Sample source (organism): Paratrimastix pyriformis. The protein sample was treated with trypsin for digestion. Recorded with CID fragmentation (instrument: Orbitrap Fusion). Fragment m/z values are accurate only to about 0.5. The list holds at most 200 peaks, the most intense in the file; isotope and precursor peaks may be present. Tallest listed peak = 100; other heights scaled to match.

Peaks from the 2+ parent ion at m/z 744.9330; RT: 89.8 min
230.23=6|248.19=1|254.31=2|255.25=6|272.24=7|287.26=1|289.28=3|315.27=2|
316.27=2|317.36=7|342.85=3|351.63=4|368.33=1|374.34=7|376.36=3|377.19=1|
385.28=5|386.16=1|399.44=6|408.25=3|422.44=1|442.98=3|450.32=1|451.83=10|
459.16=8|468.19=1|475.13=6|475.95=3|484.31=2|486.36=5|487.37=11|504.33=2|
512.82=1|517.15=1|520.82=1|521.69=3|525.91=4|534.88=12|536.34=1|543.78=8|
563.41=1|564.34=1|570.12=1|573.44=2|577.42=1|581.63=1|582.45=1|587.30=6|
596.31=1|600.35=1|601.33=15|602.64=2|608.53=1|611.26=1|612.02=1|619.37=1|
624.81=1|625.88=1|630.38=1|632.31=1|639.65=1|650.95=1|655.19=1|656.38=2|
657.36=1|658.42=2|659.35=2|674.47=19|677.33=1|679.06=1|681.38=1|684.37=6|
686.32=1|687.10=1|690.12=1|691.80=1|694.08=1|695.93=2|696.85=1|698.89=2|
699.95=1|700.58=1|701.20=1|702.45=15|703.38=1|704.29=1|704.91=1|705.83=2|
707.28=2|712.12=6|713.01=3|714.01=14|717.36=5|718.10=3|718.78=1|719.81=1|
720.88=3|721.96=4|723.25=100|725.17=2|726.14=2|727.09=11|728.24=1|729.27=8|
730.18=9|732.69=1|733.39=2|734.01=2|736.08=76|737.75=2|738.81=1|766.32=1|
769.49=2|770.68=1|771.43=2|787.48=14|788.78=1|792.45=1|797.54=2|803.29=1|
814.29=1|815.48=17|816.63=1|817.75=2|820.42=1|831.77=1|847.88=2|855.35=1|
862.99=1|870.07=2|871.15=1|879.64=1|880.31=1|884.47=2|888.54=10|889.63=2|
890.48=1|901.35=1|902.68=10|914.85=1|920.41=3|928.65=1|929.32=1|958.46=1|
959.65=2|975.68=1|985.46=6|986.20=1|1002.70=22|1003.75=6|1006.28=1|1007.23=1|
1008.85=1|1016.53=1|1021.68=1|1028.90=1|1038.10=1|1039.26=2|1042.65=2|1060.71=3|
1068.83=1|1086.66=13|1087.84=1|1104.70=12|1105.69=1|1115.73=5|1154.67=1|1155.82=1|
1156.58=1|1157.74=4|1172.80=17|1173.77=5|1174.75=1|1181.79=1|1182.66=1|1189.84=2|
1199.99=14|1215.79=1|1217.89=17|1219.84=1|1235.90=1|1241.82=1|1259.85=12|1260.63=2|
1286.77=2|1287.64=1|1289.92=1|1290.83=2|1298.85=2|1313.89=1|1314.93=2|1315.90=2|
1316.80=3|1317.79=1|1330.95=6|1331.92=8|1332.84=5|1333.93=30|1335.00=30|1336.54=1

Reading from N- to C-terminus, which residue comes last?
Arginine, written R.

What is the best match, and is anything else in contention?
[+229.1629]-SGLNTLSTTLPR [very strong, 99%]

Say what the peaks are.
272.24 → y2
385.28 → y3
486.36 → y4
674.47 → y6
787.48 → y7
888.54 → y8
1002.70 → y9
1115.73 → y10
1172.80 → y11
317.36 → b1
374.34 → b2
487.37 → b3
601.33 → b4
702.45 → b5
815.48 → b6
902.68 → b7
1104.70 → b9
1217.89 → b10
1314.93 → b11
255.25 → y2-17
684.37 → b5-18
797.54 → b6-18
884.47 → b7-18
1086.66 → b9-18
289.28 → a1
459.16 → a3
736.08 → prec-18^2+
386.16 → y3 isotope
703.38 → b5 isotope
816.63 → b6 isotope
889.63 → y8 isotope
1087.84 → b9-18 isotope
1105.69 → b9 isotope
1173.77 → y11 isotope
1315.90 → b11 isotope

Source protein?
Lariat debranching enzyme (PAPYR_2422, A0ABQ8UQE0), residues 251 to 262.